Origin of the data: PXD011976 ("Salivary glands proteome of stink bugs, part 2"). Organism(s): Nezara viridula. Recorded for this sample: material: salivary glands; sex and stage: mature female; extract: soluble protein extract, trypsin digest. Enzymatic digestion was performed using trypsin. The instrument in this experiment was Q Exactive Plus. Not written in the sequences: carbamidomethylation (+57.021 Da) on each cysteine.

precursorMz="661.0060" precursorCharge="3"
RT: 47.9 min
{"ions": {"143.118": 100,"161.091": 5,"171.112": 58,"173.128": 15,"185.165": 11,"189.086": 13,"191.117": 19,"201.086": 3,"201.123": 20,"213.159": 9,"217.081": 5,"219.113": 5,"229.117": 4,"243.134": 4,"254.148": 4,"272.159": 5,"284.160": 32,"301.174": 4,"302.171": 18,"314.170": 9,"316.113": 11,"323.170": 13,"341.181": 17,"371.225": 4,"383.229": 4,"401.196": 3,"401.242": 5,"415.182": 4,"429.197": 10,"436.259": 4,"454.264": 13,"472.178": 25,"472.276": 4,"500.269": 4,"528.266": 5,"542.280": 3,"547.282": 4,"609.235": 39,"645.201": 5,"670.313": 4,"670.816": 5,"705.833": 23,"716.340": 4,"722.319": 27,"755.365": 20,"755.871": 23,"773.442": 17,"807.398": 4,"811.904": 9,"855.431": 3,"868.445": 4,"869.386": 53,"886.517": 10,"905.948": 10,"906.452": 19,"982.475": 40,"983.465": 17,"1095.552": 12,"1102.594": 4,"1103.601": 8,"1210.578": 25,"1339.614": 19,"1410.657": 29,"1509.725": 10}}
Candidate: AVTSIVAEDIIFLHHDGSG (99%)
Modifications: none; Molecular formula: C88H137N23O29; Monoisotopic mass: 1979.9953 Da; Error: +0.5 ppm; Intensity explained: 83%; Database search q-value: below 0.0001; Protein's organism: Nezara viridula; Order not shown by the fragments: A1-V2, H15-G19
Explained peaks:
a2	143.118
b2	171.112
y8	869.386
y9	982.475
y6	609.235
TSI-H2O internal	284.160
y13	1410.657
y7	722.319
y5	472.178
y11	1210.578
y13^2+	705.833
y14^2+ 13C	755.871
VT internal	201.123
y14^2+	755.365
y12	1339.614
y17^2+ 13C	906.452
TSI internal	302.171
b4-H2O	341.181
VT-CO internal	173.128
TS internal	189.086
b5-H2O	454.264
y10	1095.552
IV-CO internal	185.165
AED internal	316.113
y14	1509.725
y17^2+	905.948
AEDI internal	429.197
IV internal	213.159
y15^2+	811.904
y12^2+ 13C	670.816
b3	272.159
TS-CO internal	161.091
VAED internal	415.182
DI internal	229.117
b3-H2O	254.148
SIVA internal	371.225
b9-H2O	868.445
y12^2+	670.313
b5	472.276
AE internal	201.086
y16^2+	855.431